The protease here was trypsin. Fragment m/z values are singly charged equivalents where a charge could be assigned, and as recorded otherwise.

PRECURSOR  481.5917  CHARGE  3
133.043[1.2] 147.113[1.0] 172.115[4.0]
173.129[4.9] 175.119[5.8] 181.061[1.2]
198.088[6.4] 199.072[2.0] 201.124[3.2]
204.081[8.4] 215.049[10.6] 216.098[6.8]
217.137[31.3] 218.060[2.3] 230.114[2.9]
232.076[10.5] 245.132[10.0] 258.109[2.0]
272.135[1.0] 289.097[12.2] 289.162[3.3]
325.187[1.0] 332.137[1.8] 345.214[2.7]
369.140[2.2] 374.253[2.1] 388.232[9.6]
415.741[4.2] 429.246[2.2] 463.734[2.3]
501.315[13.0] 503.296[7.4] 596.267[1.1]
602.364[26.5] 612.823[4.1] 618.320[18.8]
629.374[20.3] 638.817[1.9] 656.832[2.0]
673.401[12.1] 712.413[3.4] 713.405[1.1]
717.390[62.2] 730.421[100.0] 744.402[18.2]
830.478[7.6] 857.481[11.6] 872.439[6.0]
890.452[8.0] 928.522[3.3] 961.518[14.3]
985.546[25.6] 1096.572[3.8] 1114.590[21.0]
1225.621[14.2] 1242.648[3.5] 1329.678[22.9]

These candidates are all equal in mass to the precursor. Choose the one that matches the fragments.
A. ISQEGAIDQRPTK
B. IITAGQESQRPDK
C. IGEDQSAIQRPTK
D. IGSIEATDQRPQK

A; ISQEGAIDQRPTK. Counting the matched b and y ions gives 13 for A, 2 for B, 5 for C and 2 for D.

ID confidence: secure
Peaks accounted for: 147.113 -> y1; 173.129 -> a2; 201.124 -> b2; 258.109 -> int. EGA; 345.214 -> y3; 429.246 -> y7(2+); 501.315 -> y4; 612.823 -> y11-18(2+); 629.374 -> y5; 656.832 -> y12-17(2+); 744.402 -> y6; 857.481 -> y7; 928.522 -> y8; 985.546 -> y9; 1096.572 -> y10-18; 1114.590 -> y10; 1225.621 -> y11-17; 1242.648 -> y11; 1329.678 -> y12